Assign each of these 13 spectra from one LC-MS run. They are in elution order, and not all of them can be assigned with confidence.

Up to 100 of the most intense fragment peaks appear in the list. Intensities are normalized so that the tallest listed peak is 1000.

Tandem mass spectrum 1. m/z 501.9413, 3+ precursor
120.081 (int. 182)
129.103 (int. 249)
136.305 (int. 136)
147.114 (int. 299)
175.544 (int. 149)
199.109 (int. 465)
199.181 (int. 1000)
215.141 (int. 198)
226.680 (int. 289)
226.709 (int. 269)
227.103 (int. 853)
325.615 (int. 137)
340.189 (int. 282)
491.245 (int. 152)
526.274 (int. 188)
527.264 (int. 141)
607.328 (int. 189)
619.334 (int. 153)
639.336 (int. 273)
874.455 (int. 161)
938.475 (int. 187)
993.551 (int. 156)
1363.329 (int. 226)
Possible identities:
  IIPEITAM(ox)KADASK (probable)
Modified residues: oxidation on M8; Chemical formula: C65H114N16O22S; Intensity explained: 47%
Fragment matches:
129.10  y1-H2O
147.11  y1
199.18  a2
340.19  int IPE
491.25  y5
526.27  y10^2
607.33  y12-CH4SO^2
619.33  y6
639.34  y12^2
938.48  y9

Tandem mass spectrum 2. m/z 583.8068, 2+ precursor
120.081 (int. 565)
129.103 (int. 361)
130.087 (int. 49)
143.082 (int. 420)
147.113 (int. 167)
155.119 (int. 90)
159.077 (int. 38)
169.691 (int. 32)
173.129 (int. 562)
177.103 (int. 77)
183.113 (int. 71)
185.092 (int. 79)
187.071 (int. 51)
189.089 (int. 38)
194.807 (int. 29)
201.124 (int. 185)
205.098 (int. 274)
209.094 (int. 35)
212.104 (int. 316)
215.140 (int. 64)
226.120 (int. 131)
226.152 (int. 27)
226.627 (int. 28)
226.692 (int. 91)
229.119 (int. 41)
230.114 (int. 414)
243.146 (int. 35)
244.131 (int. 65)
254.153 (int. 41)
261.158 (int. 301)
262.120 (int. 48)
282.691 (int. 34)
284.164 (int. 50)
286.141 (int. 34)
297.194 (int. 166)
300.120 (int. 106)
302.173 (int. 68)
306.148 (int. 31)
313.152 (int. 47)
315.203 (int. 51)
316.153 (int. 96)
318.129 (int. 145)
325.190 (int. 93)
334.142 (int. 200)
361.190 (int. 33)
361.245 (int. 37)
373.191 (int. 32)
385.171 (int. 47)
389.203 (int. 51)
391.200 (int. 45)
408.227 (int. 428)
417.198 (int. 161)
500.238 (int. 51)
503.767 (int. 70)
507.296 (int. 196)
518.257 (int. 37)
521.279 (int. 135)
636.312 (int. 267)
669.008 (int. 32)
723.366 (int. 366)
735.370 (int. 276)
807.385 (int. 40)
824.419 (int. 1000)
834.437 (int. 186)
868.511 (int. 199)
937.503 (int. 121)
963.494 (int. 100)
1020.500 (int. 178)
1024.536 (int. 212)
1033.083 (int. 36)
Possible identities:
  AASITSEVFNK (secure)
Modified residues: none; Chemical formula: C51H83N13O18; Intensity explained: 71%
Fragment matches:
120.08  F immonium
129.10  y1-H2O
130.09  y1-NH3
143.08  b2
147.11  y1
159.08  int AS
173.13  int SI-CO
183.11  int SI-H2O
189.09  int TS
201.12  int SI
212.10  b3-H2O
215.14  int IT
229.12  int EV
230.11  b3
243.15  y2-H2O
244.13  y2-NH3
261.16  y2
262.12  int FN
284.16  int SIT-H2O
300.12  int TSE-H2O
302.17  int SIT
316.15  int SEV
318.13  int TSE
325.19  b4-H2O
361.19  int VFN
389.20  int SITS
391.20  y3-NH3
408.23  y3
417.20  int TSEV
503.77  y9-H2O^2
507.30  y4
723.37  y6
807.39  y7-NH3
824.42  y7
937.50  y8
1020.50  b10
1024.54  y9

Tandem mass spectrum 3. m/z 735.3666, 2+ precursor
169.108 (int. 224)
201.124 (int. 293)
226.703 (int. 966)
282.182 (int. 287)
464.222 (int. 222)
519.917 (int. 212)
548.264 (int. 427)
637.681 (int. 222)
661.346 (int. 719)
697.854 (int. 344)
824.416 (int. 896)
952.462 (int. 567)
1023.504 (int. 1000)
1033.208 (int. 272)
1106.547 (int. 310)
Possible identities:
  LSVM(ox)AQYLC(cam)NVR (secure)
Modified residues: oxidation on M4 and carbamidomethylation on C9; Chemical formula: C62H104N18O19S2; Intensity explained: 65%
Fragment matches:
201.12  b2
282.18  b3-H2O
548.26  y4
661.35  y5
824.42  y6
952.46  y7
1023.50  y8
1106.55  y9-CH4SO

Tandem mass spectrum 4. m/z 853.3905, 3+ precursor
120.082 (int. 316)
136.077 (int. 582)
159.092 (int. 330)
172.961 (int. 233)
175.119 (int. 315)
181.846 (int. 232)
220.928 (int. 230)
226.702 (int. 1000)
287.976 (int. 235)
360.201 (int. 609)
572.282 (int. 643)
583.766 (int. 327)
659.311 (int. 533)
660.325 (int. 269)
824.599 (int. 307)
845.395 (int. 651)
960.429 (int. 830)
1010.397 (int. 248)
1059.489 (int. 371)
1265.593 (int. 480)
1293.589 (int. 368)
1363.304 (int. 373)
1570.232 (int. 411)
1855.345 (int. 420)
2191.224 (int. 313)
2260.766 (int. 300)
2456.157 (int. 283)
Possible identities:
  LAM(ox)DLPGHADEVYAVDWSPDGQR (probable)
Modified residues: oxidation on M3; Chemical formula: C111H164N30O38S; Intensity explained: 54%
Fragment matches:
136.08  Y immonium
159.09  W immonium
175.12  y1
360.20  y3
572.28  y5
583.77  b11^2
659.31  y6
845.40  y7
960.43  y8
1059.49  y9
1265.59  b12
1293.59  y11

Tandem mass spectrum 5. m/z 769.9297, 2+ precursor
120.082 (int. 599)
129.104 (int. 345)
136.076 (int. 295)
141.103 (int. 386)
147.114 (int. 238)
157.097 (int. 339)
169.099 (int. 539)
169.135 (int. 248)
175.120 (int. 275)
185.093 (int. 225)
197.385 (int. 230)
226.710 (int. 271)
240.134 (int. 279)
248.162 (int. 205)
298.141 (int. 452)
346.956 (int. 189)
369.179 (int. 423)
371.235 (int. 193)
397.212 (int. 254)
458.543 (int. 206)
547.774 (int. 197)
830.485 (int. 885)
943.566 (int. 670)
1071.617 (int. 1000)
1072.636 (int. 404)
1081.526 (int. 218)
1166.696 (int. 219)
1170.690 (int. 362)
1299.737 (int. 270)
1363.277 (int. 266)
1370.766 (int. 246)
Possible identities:
  APAEVQITAEQLLR (secure)
Modified residues: none; Chemical formula: C67H115N19O22; Intensity explained: 55%
Fragment matches:
141.10  a2
169.10  b2
175.12  y1
240.13  b3
298.14  int PAE
369.18  b4
397.21  int PAEV
830.49  y7
943.57  y8
1071.62  y9
1170.69  y10
1299.74  y11
1370.77  y12

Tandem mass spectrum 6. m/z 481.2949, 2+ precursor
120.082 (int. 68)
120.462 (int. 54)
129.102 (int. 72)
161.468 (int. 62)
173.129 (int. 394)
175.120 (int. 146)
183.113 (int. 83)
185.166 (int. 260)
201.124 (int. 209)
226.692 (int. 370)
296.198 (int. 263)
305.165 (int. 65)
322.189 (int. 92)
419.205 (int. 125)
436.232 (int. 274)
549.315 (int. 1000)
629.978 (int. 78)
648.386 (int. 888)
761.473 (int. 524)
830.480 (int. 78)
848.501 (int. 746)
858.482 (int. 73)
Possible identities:
  LSLVLNFR (secure)
Modified residues: none; Chemical formula: C45H76N12O11; Intensity explained: 82%
Fragment matches:
120.08  F immonium
173.13  a2
175.12  y1
183.11  b2-H2O
201.12  b2
296.20  b3-H2O
305.17  y2-NH3
322.19  y2
419.21  y3-NH3
436.23  y3
549.32  y4
648.39  y5
761.47  y6
848.50  y7

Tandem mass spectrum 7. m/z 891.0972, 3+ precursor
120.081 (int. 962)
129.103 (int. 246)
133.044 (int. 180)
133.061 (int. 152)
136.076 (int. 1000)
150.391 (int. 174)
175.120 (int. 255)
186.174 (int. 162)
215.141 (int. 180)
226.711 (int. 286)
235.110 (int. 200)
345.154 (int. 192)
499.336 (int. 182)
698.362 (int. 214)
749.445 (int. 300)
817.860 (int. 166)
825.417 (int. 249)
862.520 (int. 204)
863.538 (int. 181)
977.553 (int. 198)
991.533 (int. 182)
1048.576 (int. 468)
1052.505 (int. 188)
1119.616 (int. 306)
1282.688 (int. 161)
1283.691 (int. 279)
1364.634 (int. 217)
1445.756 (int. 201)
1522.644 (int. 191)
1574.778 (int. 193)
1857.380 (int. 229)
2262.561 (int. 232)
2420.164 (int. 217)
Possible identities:
  LGC(cam)GSFAGSFLEYYAADISYPVRK (probable)
Modified residues: carbamidomethylation on C3; Chemical formula: C123H179N29O36S; Intensity explained: 55%
Fragment matches:
120.08  F immonium
129.10  y1-H2O
133.04  C(cam) immonium
136.08  Y immonium
235.11  int SF
499.34  y4
749.45  y6
862.52  y7
977.55  y8
1048.58  y9
1119.62  y10
1282.69  y11
1445.76  y12
1574.78  y13

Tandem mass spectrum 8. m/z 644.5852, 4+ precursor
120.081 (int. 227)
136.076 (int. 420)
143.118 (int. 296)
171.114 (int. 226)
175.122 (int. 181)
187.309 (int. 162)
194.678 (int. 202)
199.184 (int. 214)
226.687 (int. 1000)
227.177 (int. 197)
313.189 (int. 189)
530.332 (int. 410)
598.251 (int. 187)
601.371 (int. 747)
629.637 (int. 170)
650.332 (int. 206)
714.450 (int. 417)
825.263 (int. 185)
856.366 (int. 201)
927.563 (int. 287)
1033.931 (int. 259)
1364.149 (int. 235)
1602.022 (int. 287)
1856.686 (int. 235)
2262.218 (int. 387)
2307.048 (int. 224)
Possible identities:
  IGAAIQEELGYNC(cam)QTGGVIAEILR (probable)
Modified residues: carbamidomethylation on C13; Chemical formula: C111H183N31O37S; Intensity explained: 43%
Fragment matches:
136.08  Y immonium
143.12  a2
171.11  b2
175.12  y1
227.18  int IL
313.19  b4
530.33  y4
601.37  y5
714.45  y6
927.56  y9

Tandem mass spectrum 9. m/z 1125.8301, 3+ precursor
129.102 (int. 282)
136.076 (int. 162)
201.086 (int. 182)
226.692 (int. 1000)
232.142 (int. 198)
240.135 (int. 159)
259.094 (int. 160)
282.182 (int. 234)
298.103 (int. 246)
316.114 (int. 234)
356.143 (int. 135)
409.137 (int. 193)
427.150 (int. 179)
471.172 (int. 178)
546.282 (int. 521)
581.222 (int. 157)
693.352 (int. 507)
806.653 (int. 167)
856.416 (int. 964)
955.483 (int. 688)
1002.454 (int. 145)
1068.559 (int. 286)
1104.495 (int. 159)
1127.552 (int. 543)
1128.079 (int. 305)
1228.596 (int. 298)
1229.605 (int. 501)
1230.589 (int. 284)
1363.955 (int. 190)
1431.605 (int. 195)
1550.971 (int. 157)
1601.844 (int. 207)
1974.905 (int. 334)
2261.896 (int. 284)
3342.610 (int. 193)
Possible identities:
  EGEEATAEAEEKQPEEDFQC(cam)IVYFWQGR (probable)
Modified residues: carbamidomethylation on C20; Chemical formula: C147H211N37O53S; Intensity explained: 45%
Fragment matches:
136.08  Y immonium
201.09  int EA
232.14  y2
259.09  int EE
298.10  b3-H2O
316.11  b3
427.15  b4-H2O
471.17  int PEED
546.28  y4
693.35  y5
856.42  y6
955.48  y7
1068.56  y8
1228.60  y9

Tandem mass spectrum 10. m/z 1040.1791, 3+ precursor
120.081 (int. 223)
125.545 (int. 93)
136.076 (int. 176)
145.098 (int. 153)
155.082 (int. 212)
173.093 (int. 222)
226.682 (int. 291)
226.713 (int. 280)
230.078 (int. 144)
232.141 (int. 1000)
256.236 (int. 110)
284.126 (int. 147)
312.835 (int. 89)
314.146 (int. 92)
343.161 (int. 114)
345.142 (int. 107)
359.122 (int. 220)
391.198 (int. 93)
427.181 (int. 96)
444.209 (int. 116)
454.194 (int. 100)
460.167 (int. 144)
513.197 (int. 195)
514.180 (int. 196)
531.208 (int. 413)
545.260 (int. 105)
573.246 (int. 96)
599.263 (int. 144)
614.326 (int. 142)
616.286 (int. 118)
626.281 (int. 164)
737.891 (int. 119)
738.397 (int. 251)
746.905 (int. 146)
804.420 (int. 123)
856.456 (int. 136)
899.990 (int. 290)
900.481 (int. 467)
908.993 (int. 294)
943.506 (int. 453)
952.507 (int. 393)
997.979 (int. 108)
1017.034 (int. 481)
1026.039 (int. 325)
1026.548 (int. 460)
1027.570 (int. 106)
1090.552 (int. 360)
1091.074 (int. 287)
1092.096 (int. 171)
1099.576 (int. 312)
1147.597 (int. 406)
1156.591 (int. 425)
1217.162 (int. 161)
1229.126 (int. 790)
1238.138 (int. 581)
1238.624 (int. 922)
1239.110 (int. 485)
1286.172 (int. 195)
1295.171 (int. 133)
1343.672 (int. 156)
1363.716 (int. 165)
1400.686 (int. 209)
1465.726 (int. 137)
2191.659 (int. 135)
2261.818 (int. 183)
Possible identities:
  ATENDIYNFFSPLNPM(ox)RVHIEIGPDGR (probable)
Modified residues: oxidation on M16; Chemical formula: C138H208N38O43S; Intensity explained: 70%
Fragment matches:
120.08  F immonium
136.08  Y immonium
145.10  a2
155.08  b2-H2O
173.09  b2
230.08  int ND
232.14  y2
284.13  b3-H2O
343.16  int NDI
345.14  int TEN
359.12  int END
391.20  int IYN
460.17  int TEND
513.20  b5-H2O
514.18  b5-NH3
531.21  b5
614.33  y6
626.28  b6-H2O
737.89  y13-H2O^2
746.91  y13^2
856.46  y8
899.99  y16-H2O^2
900.48  y16-NH3^2
908.99  y16^2
943.51  y17-H2O^2
952.51  y17^2
1017.03  y18-H2O^2
1026.04  y18^2
1026.55  y18^2 13C
1090.55  y19-H2O^2
1091.07  y19-NH3^2
1099.58  y19^2
1147.60  y20-H2O^2
1156.59  y20^2
1229.13  y21-H2O^2
1238.14  y21^2
1286.17  y22-NH3^2
1343.67  y23-NH3^2
1400.69  y24-NH3^2

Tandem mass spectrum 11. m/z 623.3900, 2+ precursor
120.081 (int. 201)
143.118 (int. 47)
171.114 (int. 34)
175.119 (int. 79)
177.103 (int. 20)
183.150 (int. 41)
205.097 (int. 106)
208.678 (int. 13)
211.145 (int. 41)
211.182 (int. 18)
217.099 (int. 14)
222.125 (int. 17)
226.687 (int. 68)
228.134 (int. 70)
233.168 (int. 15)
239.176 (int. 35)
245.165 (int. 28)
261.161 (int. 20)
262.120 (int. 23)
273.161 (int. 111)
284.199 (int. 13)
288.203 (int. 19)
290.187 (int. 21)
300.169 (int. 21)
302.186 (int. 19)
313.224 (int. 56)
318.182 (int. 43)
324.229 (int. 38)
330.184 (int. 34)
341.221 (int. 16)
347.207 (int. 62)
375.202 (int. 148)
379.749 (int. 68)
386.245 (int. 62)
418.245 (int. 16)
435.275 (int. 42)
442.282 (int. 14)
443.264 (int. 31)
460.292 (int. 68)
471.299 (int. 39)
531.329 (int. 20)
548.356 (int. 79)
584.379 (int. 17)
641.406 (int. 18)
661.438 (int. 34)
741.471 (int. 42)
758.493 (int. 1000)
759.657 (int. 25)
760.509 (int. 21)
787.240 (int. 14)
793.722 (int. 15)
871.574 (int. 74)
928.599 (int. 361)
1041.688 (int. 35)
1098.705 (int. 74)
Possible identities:
  FGIGLPILFLR (secure)
Modified residues: none; Chemical formula: C63H100N14O12; Intensity explained: 80%
Fragment matches:
120.08  F immonium
143.12  int GI-CO
171.11  int GI
175.12  y1
177.10  a2
183.15  int LP-CO
205.10  b2
211.15  int LP
228.13  int GIG
261.16  int LF
284.20  int IGL
288.20  y2
290.19  a3
300.17  b3-H2O
318.18  b3
324.23  int LPI
341.22  int GIGL
347.21  a4
375.20  b4
379.75  y6^2
418.25  y3-NH3
435.28  y3
471.30  int PILF
531.33  y4-NH3
548.36  y4
584.38  int PILFL
661.44  y5
741.47  y6-NH3
758.49  y6
871.57  y7
928.60  y8
1041.69  y9
1098.71  y10

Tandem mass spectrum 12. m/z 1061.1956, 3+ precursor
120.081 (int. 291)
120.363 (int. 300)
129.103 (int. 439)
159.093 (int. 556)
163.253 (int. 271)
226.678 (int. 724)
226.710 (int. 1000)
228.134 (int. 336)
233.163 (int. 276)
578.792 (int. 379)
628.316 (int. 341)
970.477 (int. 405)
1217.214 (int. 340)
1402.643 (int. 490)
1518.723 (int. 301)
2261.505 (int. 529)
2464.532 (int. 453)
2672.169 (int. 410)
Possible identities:
  EEQEKLNVWVALLNLENM(ox)YGSQESLTK (uncertain)
Fragment matches:
129.10  y1-H2O
159.09  W immonium
578.79  b9^2
628.32  b10^2
970.48  b8
1402.64  y12

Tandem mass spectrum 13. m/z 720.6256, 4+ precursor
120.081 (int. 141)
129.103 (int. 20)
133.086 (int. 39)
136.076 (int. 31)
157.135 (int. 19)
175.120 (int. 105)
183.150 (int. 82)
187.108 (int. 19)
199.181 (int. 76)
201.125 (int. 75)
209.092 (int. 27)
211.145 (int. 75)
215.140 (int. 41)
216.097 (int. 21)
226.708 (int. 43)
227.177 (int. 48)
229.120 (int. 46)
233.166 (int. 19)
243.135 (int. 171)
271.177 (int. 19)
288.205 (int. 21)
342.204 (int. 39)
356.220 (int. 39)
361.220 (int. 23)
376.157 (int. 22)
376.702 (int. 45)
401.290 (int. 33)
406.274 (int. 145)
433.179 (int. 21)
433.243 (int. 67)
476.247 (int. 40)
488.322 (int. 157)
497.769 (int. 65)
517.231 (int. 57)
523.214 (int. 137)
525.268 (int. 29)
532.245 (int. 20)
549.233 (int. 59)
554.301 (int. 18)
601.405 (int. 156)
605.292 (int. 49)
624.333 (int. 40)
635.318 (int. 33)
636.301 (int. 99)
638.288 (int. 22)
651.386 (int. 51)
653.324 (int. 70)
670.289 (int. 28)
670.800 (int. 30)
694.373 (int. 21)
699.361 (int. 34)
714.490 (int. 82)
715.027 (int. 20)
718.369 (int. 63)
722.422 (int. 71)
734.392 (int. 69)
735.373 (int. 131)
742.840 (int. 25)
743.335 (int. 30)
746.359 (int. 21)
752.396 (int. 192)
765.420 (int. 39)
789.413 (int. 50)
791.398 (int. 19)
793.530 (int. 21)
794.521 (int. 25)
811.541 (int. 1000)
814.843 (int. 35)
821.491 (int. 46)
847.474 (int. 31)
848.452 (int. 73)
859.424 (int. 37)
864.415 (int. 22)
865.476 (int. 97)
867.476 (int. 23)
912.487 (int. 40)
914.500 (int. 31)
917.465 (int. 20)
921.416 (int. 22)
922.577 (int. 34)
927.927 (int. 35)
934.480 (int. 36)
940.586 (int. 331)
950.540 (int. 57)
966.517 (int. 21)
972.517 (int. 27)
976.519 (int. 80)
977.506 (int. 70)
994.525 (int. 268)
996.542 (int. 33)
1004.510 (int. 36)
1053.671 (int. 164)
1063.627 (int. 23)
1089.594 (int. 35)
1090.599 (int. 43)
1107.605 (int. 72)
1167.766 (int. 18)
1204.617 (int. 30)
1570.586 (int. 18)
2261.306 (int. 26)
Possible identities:
  DLGM(ox)VVDLIFLNTEVSLSQALEDVSR (probable)
Modified residues: oxidation on M4; Chemical formula: C125H207N31O44S; Intensity explained: 12%
Fragment matches:
120.08  F immonium
175.12  y1
201.13  a2
229.12  b2
361.22  y3
433.18  b4
476.25  y4
532.25  b5
605.29  y5
718.37  y6
789.41  y7
859.42  b8
917.47  y8
972.52  b9
1004.51  y9
1204.62  y11
Probable co-eluting peptide: QPENALVLELLEPLLSIIR (3+), giving y2 288.21, y3 401.29, y4 488.32, y5 601.41, b6 653.32, y6 714.49, b7 752.40, y7 811.54, b8 865.48, y8 940.59, b9 994.53, y9 1053.67, b10 1107.61

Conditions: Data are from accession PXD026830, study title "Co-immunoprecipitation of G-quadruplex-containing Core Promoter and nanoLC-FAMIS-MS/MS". The sample was obtained from Homo sapiens. Recorded for this sample: strain: HEK293T; material: nuclear extract; extract: pull-down with biotinylated G4-containing core promoter DNA; treatment: TMPyP4; dose: 20 µM. Digestion: trypsin. Spectra were acquired by HCD fragmentation; the instrument was Orbitrap Exploris 480.